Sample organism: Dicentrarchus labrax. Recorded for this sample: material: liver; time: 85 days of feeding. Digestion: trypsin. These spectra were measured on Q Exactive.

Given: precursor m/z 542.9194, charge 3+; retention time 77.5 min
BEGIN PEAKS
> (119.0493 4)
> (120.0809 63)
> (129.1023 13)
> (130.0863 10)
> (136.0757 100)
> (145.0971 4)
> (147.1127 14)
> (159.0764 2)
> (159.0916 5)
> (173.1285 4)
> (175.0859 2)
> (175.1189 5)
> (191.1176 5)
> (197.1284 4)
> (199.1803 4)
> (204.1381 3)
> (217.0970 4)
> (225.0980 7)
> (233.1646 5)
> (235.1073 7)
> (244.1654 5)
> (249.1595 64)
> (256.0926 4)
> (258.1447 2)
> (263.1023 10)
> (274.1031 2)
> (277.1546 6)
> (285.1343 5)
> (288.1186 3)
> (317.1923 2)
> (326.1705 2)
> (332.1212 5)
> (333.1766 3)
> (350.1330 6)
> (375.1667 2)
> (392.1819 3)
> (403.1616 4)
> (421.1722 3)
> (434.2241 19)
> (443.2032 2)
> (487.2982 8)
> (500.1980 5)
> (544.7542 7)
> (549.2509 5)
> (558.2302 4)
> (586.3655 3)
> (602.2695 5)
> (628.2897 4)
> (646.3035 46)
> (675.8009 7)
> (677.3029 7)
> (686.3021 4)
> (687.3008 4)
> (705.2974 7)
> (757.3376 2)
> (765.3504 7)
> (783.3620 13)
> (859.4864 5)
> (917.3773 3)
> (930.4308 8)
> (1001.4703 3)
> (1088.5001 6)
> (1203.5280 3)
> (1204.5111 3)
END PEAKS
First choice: YIFDSAFHPDTGEK
Confidence: 99%
Mods: none | Calculated mass: 1625.7362 Da | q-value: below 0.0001 | Source protein: Sidoreflexin (sfxn1, A0A8C4H7X4) | Taxon: Dicentrarchus labrax | Observed mass: 1625.736 Da | Residues whose order the peaks leave open: Y1-I2, G12-E13
Labelled peaks:
BEGIN PEAKS
> (119.0493 4) n/a
> (120.0809 63) Imm-F
> (129.1023 13) y1-H2O
> (130.0863 10) y1-NH3
> (136.0757 100) Imm-Y
> (145.0971 4) n/a
> (147.1127 14) y1
> (159.0764 2) internal SA
> (159.0916 5) n/a
> (173.1285 4) n/a
> (175.0859 2) n/a
> (175.1189 5) n/a
> (191.1176 5) n/a
> (197.1284 4) n/a
> (199.1803 4) n/a
> (204.1381 3) n/a
> (217.0970 4) n/a
> (225.0980 7) n/a
> (233.1646 5) n/a
> (235.1073 7) internal FD-CO
> (244.1654 5) n/a
> (249.1595 64) a2
> (256.0926 4) internal DSA-H2O
> (258.1447 2) y2-H2O
> (263.1023 10) internal FD
> (274.1031 2) internal DSA
> (277.1546 6) b2
> (285.1343 5) internal FH
> (288.1186 3) internal TGE
> (317.1923 2) n/a
> (326.1705 2) n/a
> (332.1212 5) internal FDS-H2O
> (333.1766 3) y3
> (350.1330 6) internal FDS
> (375.1667 2) n/a
> (392.1819 3) y7^2
> (403.1616 4) n/a
> (421.1722 3) internal FDSA
> (434.2241 19) y4
> (443.2032 2) internal SAFH
> (487.2982 8) n/a
> (500.1980 5) internal PDTGE
> (544.7542 7) y10^2
> (549.2509 5) y5
> (558.2302 4) n/a
> (586.3655 3) n/a
> (602.2695 5) y11^2
> (628.2897 4) y6-H2O
> (646.3035 46) y6
> (675.8009 7) y12^2
> (677.3029 7) n/a
> (686.3021 4) n/a
> (687.3008 4) n/a
> (705.2974 7) n/a
> (757.3376 2) n/a
> (765.3504 7) y7-H2O
> (783.3620 13) y7
> (859.4864 5) n/a
> (917.3773 3) n/a
> (930.4308 8) y8
> (1001.4703 3) y9
> (1088.5001 6) y10
> (1203.5280 3) y11
> (1204.5111 3) n/a
END PEAKS